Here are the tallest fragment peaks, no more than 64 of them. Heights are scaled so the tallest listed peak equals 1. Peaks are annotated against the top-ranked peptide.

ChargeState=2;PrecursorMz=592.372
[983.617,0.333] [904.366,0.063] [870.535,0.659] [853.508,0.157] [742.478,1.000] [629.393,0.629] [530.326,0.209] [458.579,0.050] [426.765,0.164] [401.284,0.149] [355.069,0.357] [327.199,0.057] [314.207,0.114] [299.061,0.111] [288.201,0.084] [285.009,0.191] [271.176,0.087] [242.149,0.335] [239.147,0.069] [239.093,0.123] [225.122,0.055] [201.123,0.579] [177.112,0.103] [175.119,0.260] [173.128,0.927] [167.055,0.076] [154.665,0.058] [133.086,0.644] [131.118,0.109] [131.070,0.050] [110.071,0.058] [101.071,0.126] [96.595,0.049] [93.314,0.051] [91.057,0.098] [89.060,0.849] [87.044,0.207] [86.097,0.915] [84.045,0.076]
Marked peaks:
m/z 175.119: y1 +R
m/z 288.201: y2 +L
m/z 401.284: y3 +I
m/z 530.326: y4 +E
m/z 629.393: y5 +V
m/z 742.478: y6 +L
m/z 870.535: y7 +Q
m/z 983.617: y8 +L
m/z 201.123: b2 +SL
m/z 314.207: b3 +L
m/z 271.176: y2-NH3
m/z 853.508: y7-NH3
m/z 426.765: y7-H2O 2+
m/z 173.128: a2
m/z 242.149: int. LQ
m/z 84.045: imm(E-H2O)
m/z 86.097: imm(L/I)
m/z 101.071: imm(Q)
Best match: SLLQLVEILR
Match probability: 0.99
PTMs: none
Theoretical neutral mass: 1182.7336 Da
Protein match: Unconventional myosin-Ic (Myo1c, Q63355)
Taxon: Rattus norvegicus
Termini: one end was not made by the enzyme
Order taken from the database: S1-L2

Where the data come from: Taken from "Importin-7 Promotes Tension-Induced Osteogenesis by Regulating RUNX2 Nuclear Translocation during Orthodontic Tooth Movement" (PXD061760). Origin (species): Rattus norvegicus. BMSCs after 24 h cyclic tensile strain lysed in IP buffer; immunoprecipitation with anti-IPO7 or IgG on Protein A/G magnetic beads; LC-MS/MS on Q Exactive with HCD fragmentation. The enzyme used for digestion was trypsin. Data acquired on Q Exactive. Where isotope peaks gave a fragment's charge, it was converted to its singly charged m/z.